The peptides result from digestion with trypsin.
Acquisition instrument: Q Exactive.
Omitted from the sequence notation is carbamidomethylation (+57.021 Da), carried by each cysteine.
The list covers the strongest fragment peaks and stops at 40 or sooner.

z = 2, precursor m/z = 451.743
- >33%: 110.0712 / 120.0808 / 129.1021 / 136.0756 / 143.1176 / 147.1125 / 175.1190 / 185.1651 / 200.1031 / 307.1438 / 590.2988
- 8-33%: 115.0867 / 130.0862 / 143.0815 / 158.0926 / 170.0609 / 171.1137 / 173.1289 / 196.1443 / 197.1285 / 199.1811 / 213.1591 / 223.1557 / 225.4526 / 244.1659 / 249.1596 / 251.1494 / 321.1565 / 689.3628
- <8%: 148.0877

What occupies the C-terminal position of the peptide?
Lysine (K).

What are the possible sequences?
#1 AAGIPSVCK (prob. 99%)

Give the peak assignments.
115.0867 (a2), 129.1021 (y1-H2O), 130.0862 (y1-NH3), 143.0815 (b2), 147.1125 (y1), 200.1031 (b3), 307.1438 (y2), 590.2988 (y5)

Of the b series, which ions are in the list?
b2 and b3.